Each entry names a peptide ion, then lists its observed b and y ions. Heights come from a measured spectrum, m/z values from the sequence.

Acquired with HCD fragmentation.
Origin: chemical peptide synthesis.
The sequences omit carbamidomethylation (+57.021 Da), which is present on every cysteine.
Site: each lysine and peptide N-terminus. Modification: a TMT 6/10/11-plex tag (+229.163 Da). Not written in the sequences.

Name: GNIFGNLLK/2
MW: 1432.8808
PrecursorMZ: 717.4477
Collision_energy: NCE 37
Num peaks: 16
287.19 250 b1
376.28 999 y1
401.23 779 b2
489.36 420 y2
514.32 559 b3
602.44 180 y3
661.39 300 b4
716.49 100 y4
718.41 130 b5
773.51 340 y5
832.45 380 b6
920.58 320 y6
945.54 270 b7
1033.66 60 y7
1058.62 190 b8
1147.70 50 y8

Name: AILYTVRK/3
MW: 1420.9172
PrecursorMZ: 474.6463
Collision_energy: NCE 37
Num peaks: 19
266.69 30 y2^2
301.21 310 b1
316.23 70 y3^2
366.75 30 y4^2
376.28 639 y1
414.29 629 b2
448.28 50 y5^2
504.82 130 y6^2
523.83 140 b7^2
527.38 999 b3
561.37 230 y7^2
631.45 30 y3
690.44 460 b4
732.49 50 y4
791.49 270 b5
890.55 60 b6
895.56 90 y5
1008.64 70 y6
1121.72 10 y7

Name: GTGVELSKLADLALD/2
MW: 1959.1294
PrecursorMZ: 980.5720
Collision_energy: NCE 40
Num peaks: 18
247.13 10 y2
287.19 90 b1
388.24 70 b2
445.26 110 b3
544.33 120 b4
615.88 200 b8^2
672.42 110 b9^2
673.37 230 b5
707.94 100 b10^2
765.45 999 b11^2
786.46 100 b6
821.99 130 b12^2
857.51 140 b13^2
873.49 60 b7
914.05 10 b14^2
1087.66 10 y8
1174.69 10 y9
1529.89 10 b11

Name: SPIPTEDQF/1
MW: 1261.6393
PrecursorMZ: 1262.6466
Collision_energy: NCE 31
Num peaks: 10
294.14 30 y2
317.20 310 b1
414.26 60 b2
527.34 999 b3
725.44 90 b5
736.31 639 y6
854.48 160 b6
946.45 150 y8
969.51 500 b7
1097.57 130 b8